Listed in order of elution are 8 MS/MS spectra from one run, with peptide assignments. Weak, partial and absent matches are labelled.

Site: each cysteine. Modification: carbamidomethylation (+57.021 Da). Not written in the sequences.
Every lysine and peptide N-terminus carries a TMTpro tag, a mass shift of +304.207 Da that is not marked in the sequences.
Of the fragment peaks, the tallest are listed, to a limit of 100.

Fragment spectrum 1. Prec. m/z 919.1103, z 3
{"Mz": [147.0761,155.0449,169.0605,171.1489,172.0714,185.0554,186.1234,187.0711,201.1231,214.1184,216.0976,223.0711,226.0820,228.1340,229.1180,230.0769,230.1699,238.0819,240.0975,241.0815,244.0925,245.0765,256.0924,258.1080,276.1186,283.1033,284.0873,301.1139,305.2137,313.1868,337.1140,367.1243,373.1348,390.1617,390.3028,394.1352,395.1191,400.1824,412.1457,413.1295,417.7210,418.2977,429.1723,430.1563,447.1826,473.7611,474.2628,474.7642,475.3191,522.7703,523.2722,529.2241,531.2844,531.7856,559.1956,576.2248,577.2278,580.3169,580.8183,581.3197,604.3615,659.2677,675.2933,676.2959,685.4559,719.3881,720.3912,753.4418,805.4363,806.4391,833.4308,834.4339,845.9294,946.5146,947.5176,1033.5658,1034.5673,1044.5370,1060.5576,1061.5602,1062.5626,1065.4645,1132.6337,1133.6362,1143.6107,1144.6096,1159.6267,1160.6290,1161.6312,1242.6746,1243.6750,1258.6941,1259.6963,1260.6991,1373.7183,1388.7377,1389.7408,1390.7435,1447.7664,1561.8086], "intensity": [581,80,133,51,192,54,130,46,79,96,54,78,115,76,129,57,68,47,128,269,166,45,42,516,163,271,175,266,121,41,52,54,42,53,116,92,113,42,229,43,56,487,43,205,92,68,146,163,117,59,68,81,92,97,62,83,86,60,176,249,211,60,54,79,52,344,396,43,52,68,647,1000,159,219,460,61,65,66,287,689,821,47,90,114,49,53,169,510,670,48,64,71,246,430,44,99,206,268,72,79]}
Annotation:
1161.6312 → y7 M+1
1160.6290 → y7
581.3197 → y7 2+ M+1
580.8183 → y7 2+
845.9294 → y12 2+
305.2137 → tag ion
1144.6096 → y7-NH3 M+1
1143.6107 → y7-NH3
1065.4645 → b7
753.4418 → y4
Top hit: NSADDEELTNDSLT(ph)LSQSK [speculative]; or NSADDEELT(ph)NDSLTLSQSK [speculative]; or NSADDEELTNDSLTLSQS(ph)K [speculative]; or NSADDEELTNDS(ph)LTLSQSK [speculative]
Too few site-determining ions to place the modification firmly.

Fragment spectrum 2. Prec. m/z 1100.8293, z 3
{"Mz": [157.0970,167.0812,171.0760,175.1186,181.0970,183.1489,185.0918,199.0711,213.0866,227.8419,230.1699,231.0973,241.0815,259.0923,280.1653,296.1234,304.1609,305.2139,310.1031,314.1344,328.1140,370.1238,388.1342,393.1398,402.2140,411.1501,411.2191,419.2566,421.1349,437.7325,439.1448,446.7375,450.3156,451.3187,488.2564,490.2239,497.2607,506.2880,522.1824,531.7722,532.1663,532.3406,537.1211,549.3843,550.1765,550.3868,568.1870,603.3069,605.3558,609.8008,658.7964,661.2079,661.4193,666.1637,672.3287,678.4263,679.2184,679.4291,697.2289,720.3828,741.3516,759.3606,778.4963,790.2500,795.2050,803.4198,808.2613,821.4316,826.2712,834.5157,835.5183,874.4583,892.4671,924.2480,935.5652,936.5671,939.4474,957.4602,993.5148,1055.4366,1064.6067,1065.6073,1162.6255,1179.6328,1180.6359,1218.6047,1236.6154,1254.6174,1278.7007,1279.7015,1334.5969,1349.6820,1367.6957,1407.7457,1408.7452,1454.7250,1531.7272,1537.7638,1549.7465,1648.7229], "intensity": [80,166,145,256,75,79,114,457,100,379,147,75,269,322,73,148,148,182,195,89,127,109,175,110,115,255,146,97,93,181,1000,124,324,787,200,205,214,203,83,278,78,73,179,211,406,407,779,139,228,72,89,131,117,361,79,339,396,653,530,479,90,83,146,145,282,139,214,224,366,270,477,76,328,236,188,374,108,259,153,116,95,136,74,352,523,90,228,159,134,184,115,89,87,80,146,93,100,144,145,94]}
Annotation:
720.3828 → b4
892.4671 → b6
957.4602 → y9-H3PO4
175.1186 → y1
605.3558 → b3
821.4316 → b5
490.2239 → y4
506.2880 → b2
305.2139 → tag ion
1254.6174 → b10
993.5148 → b7
304.1609 → y2
1537.7638 → b13-H2O
603.3069 → y5
803.4198 → b5-H2O
1055.4366 → y9
1334.5969 → y12-H3PO4
419.2566 → b1
1454.7250 → b12
1349.6820 → b11-H2O
1367.6957 → b11
759.3606 → y7-H3PO4
672.3287 → y6-H3PO4
874.4583 → b6-H2O
Top hit: NSVDTATSSSLSTPSEPLS(ph)PTSS(ph)LGEER [fair]; or NSVDTATSSSLSTPSEPLS(ph)PTS(ph)SLGEER [speculative]
Too few site-determining ions to place the modification firmly.
Species: Homo sapiens

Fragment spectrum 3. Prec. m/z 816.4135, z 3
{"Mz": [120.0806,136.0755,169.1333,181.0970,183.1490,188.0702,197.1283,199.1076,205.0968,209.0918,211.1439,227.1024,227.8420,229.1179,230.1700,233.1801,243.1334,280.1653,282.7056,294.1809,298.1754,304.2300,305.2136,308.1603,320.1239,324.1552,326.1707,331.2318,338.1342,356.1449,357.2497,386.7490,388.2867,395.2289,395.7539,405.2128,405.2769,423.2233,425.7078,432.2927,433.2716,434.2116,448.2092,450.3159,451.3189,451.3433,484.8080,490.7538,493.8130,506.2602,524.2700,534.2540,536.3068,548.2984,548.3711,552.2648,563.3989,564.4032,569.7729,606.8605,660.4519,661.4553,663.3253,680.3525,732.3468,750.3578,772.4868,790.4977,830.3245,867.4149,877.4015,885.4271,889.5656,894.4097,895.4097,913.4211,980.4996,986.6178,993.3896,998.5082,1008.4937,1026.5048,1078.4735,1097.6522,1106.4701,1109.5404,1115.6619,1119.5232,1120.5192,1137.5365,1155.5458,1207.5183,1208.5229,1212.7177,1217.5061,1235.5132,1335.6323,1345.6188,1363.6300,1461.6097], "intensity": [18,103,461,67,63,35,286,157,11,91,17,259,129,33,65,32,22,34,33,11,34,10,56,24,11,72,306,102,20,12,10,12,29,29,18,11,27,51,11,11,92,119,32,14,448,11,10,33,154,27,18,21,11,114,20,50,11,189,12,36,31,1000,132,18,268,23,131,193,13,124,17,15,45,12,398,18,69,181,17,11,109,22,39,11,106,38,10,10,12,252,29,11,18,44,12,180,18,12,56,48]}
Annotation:
661.4553 → y3
169.1333 → internal PV-CO
451.3189 → y1
895.4097 → b5-H3PO4
326.1707 → internal EPV
197.1283 → internal PV
732.3468 → b4-H3PO4
227.1024 → internal EP
1137.5365 → b7-H3PO4
790.4977 → y4
564.4032 → y2
986.6178 → y6
1235.5132 → b7
199.1076 → internal EP-CO
493.8130 → y6 2+
663.3253 → b3
772.4868 → y4-H2O
548.2984 → b2
1008.4937 → b6-H3PO4
1106.4701 → b6
136.0755 → Imm-Y
331.2318 → y3 2+
433.2716 → b1
209.0918 → internal EP-H2O
324.1552 → internal PEP
183.1490 → internal PL-CO
1363.6300 → b9-H3PO4
305.2136 → tag ion
423.2233 → internal PEPV
552.2648 → internal PEPVE
1461.6097 → b9
889.5656 → y5
1212.7177 → y8
1078.4735 → a6
606.8605 → y8 2+
282.7056 → y2 2+
229.1179 → internal VE
405.2769 → a1
308.1603 → internal EPV-H2O
243.1334 → internal IE
338.1342 → internal EPE-H2O
395.7539 → y4 2+
211.1439 → internal PL
993.3896 → b5
830.3245 → b4
356.1449 → internal EPE
386.7490 → y4-H2O 2+
1217.5061 → b7-H2O
536.3068 → internal PVEPL
1207.5183 → a7
1097.6522 → y7-H2O
484.8080 → y6-H2O 2+
1115.6619 → y7
Top hit: QDDS(ph)YIEPEPVEPLK [firm]
Theoretical neutral mass: 2446.2166 Da; Explained intensity: 83%; Species: Homo sapiens

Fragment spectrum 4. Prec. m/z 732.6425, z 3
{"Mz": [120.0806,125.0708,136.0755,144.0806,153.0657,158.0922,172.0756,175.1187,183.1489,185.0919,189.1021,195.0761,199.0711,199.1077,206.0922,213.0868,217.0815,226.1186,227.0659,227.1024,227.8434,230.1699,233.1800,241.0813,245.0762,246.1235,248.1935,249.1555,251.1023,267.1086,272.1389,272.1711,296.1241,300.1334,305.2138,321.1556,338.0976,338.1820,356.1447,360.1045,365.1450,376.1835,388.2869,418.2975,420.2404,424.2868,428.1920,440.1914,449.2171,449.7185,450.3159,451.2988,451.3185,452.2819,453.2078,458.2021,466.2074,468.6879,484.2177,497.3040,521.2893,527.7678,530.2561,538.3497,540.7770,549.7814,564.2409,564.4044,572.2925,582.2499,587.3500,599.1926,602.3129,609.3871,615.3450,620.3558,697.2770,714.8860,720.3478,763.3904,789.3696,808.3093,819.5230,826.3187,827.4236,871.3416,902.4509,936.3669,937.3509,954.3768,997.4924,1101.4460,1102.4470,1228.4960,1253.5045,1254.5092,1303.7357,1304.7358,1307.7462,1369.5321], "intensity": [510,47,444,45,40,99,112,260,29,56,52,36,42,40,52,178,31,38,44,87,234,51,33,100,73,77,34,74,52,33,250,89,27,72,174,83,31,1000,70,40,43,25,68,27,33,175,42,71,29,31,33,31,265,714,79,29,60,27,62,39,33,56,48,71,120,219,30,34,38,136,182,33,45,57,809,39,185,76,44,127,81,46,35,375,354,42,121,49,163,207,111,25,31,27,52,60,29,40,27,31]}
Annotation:
338.1820 → y2
615.3450 → b2
452.2819 → b1
120.0806 → Imm-F
136.0755 → Imm-Y
826.3187 → y6
827.4236 → b4
175.1187 → y1
954.3768 → y7
697.2770 → y5
587.3500 → a2
213.0868 → internal PD
424.2868 → a1
305.2138 → tag ion
937.3509 → y7-NH3
582.2499 → y4
997.4924 → b6-H3PO4
158.0922 → y1-NH3
321.1556 → y2-NH3
453.2078 → y3
245.0762 → internal ED
185.0919 → internal PD-CO
936.3669 → y7-H2O
808.3093 → y6-H2O
227.0659 → internal ED-H2O
199.0711 → internal DT-H2O
360.1045 → internal DED
1102.4470 → y8 M+1
217.0815 → internal DT
564.2409 → y4-H2O
468.6879 → y7-H2O 2+
1101.4460 → y8
Top hit: FYPDTS(ph)FQEDEDYR [fair]; or FYPDT(ph)SFQEDEDYR [speculative]
Too few site-determining ions to place the modification firmly.
Species: Homo sapiens

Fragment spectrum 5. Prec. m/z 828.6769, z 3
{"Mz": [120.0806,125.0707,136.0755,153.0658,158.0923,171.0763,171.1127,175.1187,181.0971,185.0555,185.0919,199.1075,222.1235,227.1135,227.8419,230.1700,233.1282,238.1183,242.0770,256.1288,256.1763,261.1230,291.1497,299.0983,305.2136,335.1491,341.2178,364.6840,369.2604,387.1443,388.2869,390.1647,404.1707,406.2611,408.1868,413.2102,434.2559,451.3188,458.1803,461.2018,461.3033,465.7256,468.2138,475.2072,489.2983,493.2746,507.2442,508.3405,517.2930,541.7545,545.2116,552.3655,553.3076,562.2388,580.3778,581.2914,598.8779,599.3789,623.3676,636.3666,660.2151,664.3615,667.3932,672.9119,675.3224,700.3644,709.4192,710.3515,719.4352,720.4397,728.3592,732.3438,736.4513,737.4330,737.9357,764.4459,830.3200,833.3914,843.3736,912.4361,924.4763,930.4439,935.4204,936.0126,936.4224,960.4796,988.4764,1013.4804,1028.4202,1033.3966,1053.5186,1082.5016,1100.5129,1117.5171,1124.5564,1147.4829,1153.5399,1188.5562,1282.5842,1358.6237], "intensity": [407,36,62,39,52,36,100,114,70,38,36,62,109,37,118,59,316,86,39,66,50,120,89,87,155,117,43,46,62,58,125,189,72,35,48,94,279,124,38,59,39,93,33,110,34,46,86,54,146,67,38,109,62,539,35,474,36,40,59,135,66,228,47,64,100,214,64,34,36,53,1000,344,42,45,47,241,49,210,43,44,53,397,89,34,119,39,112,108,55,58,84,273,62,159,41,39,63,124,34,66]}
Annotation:
728.3592 → b3
562.2388 → y5-H3PO4
581.2914 → b2
120.0806 → Imm-F
930.4439 → y9-H3PO4
732.3438 → y7-H3PO4
233.1282 → internal PY-CO
434.2559 → b1
664.3615 → b3-CH4SO
700.3644 → a3
833.3914 → y8-H3PO4
390.1647 → internal PYE
1117.5171 → b6
305.2136 → tag ion
517.2930 → b2-CH4SO
1188.5562 → b7
261.1230 → internal PY
335.1491 → y2
175.1187 → y1
988.4764 → b5
475.2072 → y4-H3PO4
171.1127 → internal GI
675.3224 → y6-H3PO4
465.7256 → y9-H3PO4 2+
238.1183 → internal PTG-H2O
1053.5186 → b6-CH4SO
404.1707 → y3-H3PO4
181.0971 → internal PT-H2O
1358.6237 → b9-H3PO4
660.2151 → y5
256.1288 → internal PTG
199.1075 → internal PT
136.0755 → Imm-Y
461.2018 → internal PYEA
1028.4202 → y9
924.4763 → b5-CH4SO
158.0923 → y1-NH3
830.3200 → y7
1124.5564 → b7-CH4SO
960.4796 → a5
406.2611 → a1
710.3515 → b3-H2O
Top hit: EM(ox)FPYEAST(ph)PTGISAS(ph)CR [fair]; or EM(ox)FPYEAS(ph)TPTGISAS(ph)CR [speculative]
Too few site-determining ions to place the modification firmly.
Species: Homo sapiens

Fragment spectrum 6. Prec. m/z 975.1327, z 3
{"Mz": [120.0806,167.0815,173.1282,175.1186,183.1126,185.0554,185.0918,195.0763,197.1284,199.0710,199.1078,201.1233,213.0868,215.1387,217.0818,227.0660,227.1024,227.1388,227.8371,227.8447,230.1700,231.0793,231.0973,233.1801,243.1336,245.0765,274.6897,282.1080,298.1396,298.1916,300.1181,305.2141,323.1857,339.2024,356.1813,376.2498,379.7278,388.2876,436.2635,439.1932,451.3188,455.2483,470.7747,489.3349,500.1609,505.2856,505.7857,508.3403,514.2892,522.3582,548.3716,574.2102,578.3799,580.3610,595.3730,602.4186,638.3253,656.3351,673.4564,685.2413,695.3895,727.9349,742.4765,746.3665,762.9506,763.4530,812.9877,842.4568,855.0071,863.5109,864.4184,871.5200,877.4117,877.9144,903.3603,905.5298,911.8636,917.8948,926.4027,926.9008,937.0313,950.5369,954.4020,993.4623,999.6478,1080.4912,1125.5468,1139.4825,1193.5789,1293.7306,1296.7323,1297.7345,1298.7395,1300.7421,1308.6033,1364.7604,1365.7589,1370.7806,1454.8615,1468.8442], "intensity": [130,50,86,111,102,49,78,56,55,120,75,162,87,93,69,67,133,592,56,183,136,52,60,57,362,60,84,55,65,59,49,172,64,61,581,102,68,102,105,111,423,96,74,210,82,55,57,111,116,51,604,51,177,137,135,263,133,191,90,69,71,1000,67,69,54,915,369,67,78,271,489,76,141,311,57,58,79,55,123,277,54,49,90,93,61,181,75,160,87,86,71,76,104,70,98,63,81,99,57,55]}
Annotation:
864.4184 → y7
602.4186 → b3
489.3349 → b2
1080.4912 → y9
305.2141 → tag ion
638.3253 → y5
120.0806 → Imm-F
175.1186 → y1
376.2498 → b1
1308.6033 → y11
993.4623 → y8
673.4564 → b4
1193.5789 → y10
871.5200 → b6-H3PO4
1125.5468 → b8-H2O
742.4765 → b5-H3PO4
Top hit: AILAS(ph)ESSIETEDLSEPEFQSTR [firm]
Theoretical neutral mass: 2922.3708 Da; Explained intensity: 17%; Species: Homo sapiens

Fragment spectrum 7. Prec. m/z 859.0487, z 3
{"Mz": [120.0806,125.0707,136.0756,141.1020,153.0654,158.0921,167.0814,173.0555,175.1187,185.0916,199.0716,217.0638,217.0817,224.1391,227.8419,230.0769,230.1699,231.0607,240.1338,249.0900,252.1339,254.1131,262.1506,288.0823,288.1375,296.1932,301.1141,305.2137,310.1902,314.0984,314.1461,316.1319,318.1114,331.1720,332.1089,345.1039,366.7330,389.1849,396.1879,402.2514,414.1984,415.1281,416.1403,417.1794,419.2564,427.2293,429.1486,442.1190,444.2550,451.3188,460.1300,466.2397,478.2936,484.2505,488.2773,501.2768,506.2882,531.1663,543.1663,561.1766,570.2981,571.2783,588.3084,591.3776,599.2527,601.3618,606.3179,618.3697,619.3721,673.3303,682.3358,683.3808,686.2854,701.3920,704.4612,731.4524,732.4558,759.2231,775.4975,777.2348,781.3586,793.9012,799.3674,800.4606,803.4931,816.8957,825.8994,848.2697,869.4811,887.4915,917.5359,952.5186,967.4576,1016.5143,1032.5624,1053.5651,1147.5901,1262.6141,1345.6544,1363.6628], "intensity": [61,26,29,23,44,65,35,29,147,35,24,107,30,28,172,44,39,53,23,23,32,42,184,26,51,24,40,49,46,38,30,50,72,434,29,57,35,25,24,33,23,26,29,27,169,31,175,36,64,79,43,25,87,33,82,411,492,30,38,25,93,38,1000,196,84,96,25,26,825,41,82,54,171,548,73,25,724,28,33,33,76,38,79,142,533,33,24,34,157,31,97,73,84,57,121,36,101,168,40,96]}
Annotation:
588.3084 → y6-H3PO4
619.3721 → b3
732.4558 → b4
701.3920 → y7-H3PO4
803.4931 → b5
506.2882 → b2
331.1720 → y3-H3PO4
501.2768 → y5-H3PO4
591.3776 → a3
262.1506 → y2
429.1486 → y3
686.2854 → y6
419.2564 → b1
1262.6141 → b10
175.1187 → y1
800.4606 → y8-H3PO4
1032.5624 → b8
1147.5901 → b9
917.5359 → b7
601.3618 → b3-H2O
1363.6628 → b11
478.2936 → a2
967.4576 → y9-H3PO4
599.2527 → y5
488.2773 → b2-H2O
799.3674 → y7
781.3586 → y7-H2O
704.4612 → a4
158.0921 → y1-NH3
444.2550 → y4-H3PO4
345.1039 → internal GGDD
231.0607 → internal DD
305.2137 → tag ion
230.0769 → internal GGD
301.1141 → internal AGGD
1345.6544 → b11-H2O
314.0984 → internal DDT-H2O
775.4975 → a5
217.0817 → internal DT
332.1089 → internal DDT
173.0555 → internal GD
288.0823 → internal GDD
199.0716 → internal DT-H2O
249.0900 → internal TM(ox)
Top hit: NSLLAGGDDDTM(ox)S(ph)VISGIS(ph)SR [good]; or NSLLAGGDDDTM(ox)S(ph)VISGISS(ph)R [speculative]
Too few site-determining ions to place the modification firmly.
Theoretical neutral mass: 2574.1246 Da; Explained intensity: 77%; Species: Homo sapiens

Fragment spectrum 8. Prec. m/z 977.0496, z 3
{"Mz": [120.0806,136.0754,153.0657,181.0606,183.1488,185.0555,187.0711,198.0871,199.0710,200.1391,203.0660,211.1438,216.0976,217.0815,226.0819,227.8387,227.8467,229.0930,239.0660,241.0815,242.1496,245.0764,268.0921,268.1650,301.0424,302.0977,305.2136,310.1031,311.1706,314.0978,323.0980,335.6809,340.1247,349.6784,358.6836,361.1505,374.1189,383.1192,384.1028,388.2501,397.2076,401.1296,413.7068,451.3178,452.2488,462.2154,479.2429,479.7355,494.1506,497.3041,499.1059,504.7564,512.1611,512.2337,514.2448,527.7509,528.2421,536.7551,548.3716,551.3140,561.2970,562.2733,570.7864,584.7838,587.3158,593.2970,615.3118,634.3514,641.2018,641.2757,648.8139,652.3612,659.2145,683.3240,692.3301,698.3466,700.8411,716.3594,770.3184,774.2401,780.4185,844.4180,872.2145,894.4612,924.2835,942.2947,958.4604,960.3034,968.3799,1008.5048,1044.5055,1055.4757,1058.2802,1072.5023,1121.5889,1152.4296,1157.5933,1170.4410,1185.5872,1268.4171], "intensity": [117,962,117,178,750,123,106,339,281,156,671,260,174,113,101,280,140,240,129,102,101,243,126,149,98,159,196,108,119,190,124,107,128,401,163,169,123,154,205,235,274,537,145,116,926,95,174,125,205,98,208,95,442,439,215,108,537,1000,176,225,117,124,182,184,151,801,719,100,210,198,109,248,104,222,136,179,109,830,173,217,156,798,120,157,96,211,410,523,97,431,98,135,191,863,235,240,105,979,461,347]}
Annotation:
136.0754 → Imm-Y
452.2488 → b1
1072.5023 → b6
716.3594 → b3
844.4180 → b4
615.3118 → b2
203.0660 → y2-H3PO4
1185.5872 → b7
512.2337 → internal PIGED
1008.5048 → b6-CH4SO
958.4604 → b5
1268.4171 → y11-H3PO4
397.2076 → internal PIGE
652.3612 → b3-CH4SO
1121.5889 → b7-CH4SO
551.3140 → b2-CH4SO
499.1059 → y4-H3PO4
641.2757 → internal PIGEDE
305.2136 → tag ion
1058.2802 → y9-H3PO4
698.3466 → b3-H2O
302.0977 → internal GED
894.4612 → b5-CH4SO
780.4185 → b4-CH4SO
587.3158 → a2
268.1650 → internal PIG
1055.4757 → b6-NH3
374.1189 → internal EDE
872.2145 → y7-H3PO4
1157.5933 → a7
301.0424 → y2
1044.5055 → a6
Top hit: M(ox)YTQNNIQSYPIGEDEES(ph)ES(ph)D [firm]
Theoretical neutral mass: 2928.1258 Da; Explained intensity: 42%; Species: Homo sapiens

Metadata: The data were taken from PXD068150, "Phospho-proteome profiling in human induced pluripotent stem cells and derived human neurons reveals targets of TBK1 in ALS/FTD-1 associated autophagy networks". In terms of species, the sample is from Homo sapiens. The study identifies TBK1 phosphorylation targets linked to ALS/FTD by comparing isogenic induced pluripotent stem cell lines with different TBK1 genotypes, both as proliferating stem cells and as induced excitatory neurons. Samples were multiplexed with TMTpro 18-plex labels and analysed by phosphoproteomics normalised to protein abundance. Conditions of this sample: method: TMTpro 18-plex, Orbitrap HCD MS2. Proteins were subjected to digestion with trypsin. MS2 fragmentation method: HCD.